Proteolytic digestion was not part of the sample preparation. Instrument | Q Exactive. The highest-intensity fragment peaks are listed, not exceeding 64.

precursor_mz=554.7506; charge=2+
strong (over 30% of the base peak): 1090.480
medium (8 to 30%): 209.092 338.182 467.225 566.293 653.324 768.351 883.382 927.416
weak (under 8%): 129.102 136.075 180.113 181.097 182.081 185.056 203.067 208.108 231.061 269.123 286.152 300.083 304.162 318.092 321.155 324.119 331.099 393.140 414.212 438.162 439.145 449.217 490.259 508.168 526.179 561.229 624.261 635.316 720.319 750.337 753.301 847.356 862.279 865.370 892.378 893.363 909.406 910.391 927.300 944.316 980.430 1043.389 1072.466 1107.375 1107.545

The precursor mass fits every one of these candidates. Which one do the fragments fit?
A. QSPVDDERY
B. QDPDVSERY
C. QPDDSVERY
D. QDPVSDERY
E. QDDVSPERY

C (QPDDSVERY). Counting the matched b and y ions gives 5 for A, 7 for B, 9 for C, 6 for D and 5 for E.

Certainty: 0.99
What each peak is: {"182.081": "y1", "338.182": "y2", "467.225": "y3", "566.293": "y4", "653.324": "y5", "768.351": "y6", "883.382": "y7", "980.430": "y8", "927.416": "b8", "321.155": "y2-NH3", "449.217": "y3-H2O", "635.316": "y5-H2O", "750.337": "y6-H2O", "865.370": "y7-H2O", "208.108": "b2-H2O", "209.092": "b2-NH3", "324.119": "b3-NH3", "438.162": "b4-H2O", "439.145": "b4-NH3", "526.179": "b5-NH3", "624.261": "b6-H2O", "753.301": "b7-H2O", "909.406": "b8-H2O", "910.391": "b8-NH3", "185.056": "internal DS-H2O", "203.067": "internal DS", "231.061": "internal DD", "286.152": "internal ER", "300.083": "internal DDS-H2O", "318.092": "internal DDS", "136.075": "imm Y"}